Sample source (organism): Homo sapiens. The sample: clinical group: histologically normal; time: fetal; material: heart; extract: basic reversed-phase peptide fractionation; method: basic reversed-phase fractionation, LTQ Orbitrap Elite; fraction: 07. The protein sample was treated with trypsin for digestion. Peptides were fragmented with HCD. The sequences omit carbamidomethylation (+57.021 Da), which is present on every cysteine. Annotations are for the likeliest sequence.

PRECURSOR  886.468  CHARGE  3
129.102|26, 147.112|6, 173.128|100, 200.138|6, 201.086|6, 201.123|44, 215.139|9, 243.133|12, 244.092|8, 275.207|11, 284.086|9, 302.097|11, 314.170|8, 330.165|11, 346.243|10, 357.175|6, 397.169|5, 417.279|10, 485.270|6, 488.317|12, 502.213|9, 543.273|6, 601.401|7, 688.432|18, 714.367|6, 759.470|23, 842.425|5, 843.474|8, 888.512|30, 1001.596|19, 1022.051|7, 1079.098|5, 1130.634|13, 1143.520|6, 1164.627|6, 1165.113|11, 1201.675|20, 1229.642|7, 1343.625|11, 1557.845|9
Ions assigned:
129.102  y1-18
147.112  y1
173.128  a2
200.138  int. AK
201.086  int. AQ(+0.98)
201.123  b2
215.139  int. LE-28
243.133  int. LE
244.092  int. DQ
275.207  y2
284.086  int. EGD-18
302.097  int. EGD
314.170  int. IAQ(+0.98)
330.165  b3
346.243  y3
357.175  int. DQI
417.279  y4
485.270  int. LKDQ
488.317  y5
502.213  b5
601.401  y6
688.432  y7
759.470  y8
843.474  y16^2
888.512  y9
1001.596  y10
1022.051  y19^2
1130.634  y11
1201.675  y12
1343.625  b12
1557.845  y15
Rank 1: SLEGDLEDLKDQIAQ(+0.98)LEASLAAAKK, 0.99
Mods: deamidation on Q15; Formula: C114H193N29O43; Theoretical neutral mass: 2656.3807 Da; Bond coverage: 19 of 24; Organism: Homo sapiens; Neutral mass: 2656.382 Da; Order not fixed by the main ion series: S1-L2, G4-D5, E7-L9, D11-Q12